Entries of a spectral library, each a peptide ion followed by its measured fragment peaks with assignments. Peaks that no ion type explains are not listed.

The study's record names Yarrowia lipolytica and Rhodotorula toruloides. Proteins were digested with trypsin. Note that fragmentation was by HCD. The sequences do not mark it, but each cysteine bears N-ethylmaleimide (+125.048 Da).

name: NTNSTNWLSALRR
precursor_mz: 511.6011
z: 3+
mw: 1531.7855
moz: [175.1177, 188.1016, 216.0966, 358.2307, 451.2708, 505.5981, 508.2924, 558.8160, 602.3334, 650.3491, 650.8416, 659.3539, 700.8720, 701.3687, 709.8777]
y: [6, 12, 13, 5, 6, 20, 15, 16, 51, 5, 16, 100, 4, 7, 15]
ann: ["y1", "a2", "b2", "y6^2+", "y7^2+", "parent-H2O^3+", "y8^2+", "y9^2+", "y10^2+", "y11-H2O^2+", "y11-NH3^2+", "y11^2+", "y12-H2O^2+", "y12-NH3^2+", "y12^2+"]
Estimated probability: 99%

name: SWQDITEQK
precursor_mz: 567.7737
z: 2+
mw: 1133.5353
moz: [129.1013, 147.1118, 215.1384, 246.1227, 258.1436, 274.1176, 505.2604, 517.2028, 524.2538, 618.3454, 733.3727, 843.4266, 844.4034, 861.4301]
y: [12, 12, 8, 71, 9, 64, 25, 8, 9, 17, 50, 11, 41, 100]
ann: ["y1-H2O", "y1", "internal IT", "a2", "y2-NH3", "b2", "y4", "b4", "y8^2+", "y5", "y6", "y7-H2O", "y7-NH3", "y7"]
Estimated probability: 99%

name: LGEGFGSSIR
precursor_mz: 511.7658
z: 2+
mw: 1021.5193
moz: [120.0796, 143.1165, 159.0752, 171.1115, 175.1177, 187.0701, 244.0915, 272.1592, 288.2009, 300.1538, 333.6807, 357.1758, 375.2336, 391.1602, 446.2182, 462.2656, 476.2486, 486.2338, 502.7602, 504.2444, 519.2872, 666.3548, 723.3766, 834.4075, 852.4186, 891.4292, 909.4401]
y: [8, 10, 9, 34, 11, 14, 11, 4, 4, 15, 7, 7, 11, 5, 8, 16, 13, 4, 20, 3, 85, 34, 100, 5, 37, 7, 100]
ann: ["F immonium", "a2", "internal GE-CO", "b2", "y1", "internal GE", "internal GEG", "a3", "y2", "b3", "y6^2+", "b4", "y3", "internal GEGF", "y9-H2O^2+", "y4", "a5", "b5-H2O", "parent-H2O^2+", "b5", "y5", "y6", "y7", "y8-H2O", "y8", "y9-H2O", "y9"]
Estimated probability: 99%